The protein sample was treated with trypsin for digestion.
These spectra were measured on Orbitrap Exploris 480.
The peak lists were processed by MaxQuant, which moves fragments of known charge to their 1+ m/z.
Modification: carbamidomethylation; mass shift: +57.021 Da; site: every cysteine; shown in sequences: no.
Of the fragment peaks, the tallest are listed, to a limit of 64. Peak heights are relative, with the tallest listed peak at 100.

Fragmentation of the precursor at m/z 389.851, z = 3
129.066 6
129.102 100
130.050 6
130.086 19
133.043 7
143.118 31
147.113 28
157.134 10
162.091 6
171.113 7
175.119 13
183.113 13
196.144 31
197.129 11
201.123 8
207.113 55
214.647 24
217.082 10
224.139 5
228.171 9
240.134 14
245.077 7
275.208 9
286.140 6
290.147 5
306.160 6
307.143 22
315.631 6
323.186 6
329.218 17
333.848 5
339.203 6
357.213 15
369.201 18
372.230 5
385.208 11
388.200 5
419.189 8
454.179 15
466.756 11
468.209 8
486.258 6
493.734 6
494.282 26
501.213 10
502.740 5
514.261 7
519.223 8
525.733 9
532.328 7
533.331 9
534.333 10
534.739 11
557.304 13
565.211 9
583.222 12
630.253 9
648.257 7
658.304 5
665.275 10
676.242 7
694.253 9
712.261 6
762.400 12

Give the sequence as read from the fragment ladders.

The 3+ precursor at m/z 389.851 corresponds to a neutral mass of 1166.531 Da.

y ladder, read from the C-terminal end, beginning with water plus a proton (19.018):
y1 147.113: +128.095 = K
y2 307.143: +160.030 = C(+57.02)
y3 454.179: +147.036 = M(+15.99)
y4 583.222: +129.043 = E
y5 712.261: +129.039 = E
Final y -> MH+: 455.28 = a stretch of undetermined residues

Take a proton (1.007) as the start and read the b series from the N-terminus:
b2 228.171: +227.164 = a gap that may be K + V (this step gives no order)
b3 357.213: +129.042 = E

Between the cleavages of b 357.213 and y 712.261, by the precursor mass: 99.07 = V

Result: <227.164>EVEEM[+15.9949]CK, incomplete where a mass is shown.

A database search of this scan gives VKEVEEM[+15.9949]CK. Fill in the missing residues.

Gap 227.164 -> VK (227.163)
Whole peptide: calculated 1166.531 Da, measured 1166.531.

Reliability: 99%
Assigned peaks:
* 129.102 = y1-18
* 147.113 = y1
* 307.143 = y2
* 130.086 = y1-17
* 329.218 = a3
* 454.179 = y3
* 357.213 = b3
* 583.222 = y4
* 534.739 = y8^2+
* 694.253 = y5-18
* 525.733 = y8-18^2+
* 228.171 = b2
* 565.211 = y4-18
* 519.223 = y4-64
* 133.043 = immonium C(cam)
* 339.203 = b3-18
* 712.261 = y5
* 486.258 = internal-KEVE
* 502.740 = y8-64^2+